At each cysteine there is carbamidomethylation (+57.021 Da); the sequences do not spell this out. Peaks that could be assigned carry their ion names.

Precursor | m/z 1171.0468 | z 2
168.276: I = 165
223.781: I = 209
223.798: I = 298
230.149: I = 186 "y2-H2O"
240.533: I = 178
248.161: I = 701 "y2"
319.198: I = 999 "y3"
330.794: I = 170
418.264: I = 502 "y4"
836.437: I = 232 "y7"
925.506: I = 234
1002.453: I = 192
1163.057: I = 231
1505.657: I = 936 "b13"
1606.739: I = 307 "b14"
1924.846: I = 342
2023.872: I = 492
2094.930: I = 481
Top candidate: MMDDESAIRELVDTWMVATK - high
Chemical formula: C99H161N25O34S3; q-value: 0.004; Source protein: Putative ketosteroid isomerase-like protein (NVIE_001080, A0A060HFZ1); Species: Nitrososphaera viennensis; Neutral mass: 2340.079 Da; Peptide ends: one end was not made by the enzyme; Residues the ladder does not order: M1-D13, W15-M16, T19-K20

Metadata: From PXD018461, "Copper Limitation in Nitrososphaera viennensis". Sample: Nitrososphaera viennensis EN76. Recorded for this sample: strain: EN76; material: cells; treatment: copper limitation (TETA chelator); time: 13 days; extract: TRIzol protein extract. The proteins had been digested by trypsin. Mass spectrometer used: Q Exactive Plus. Processing: isotope clusters collapsed and converted to charge 1; other peaks left as measured.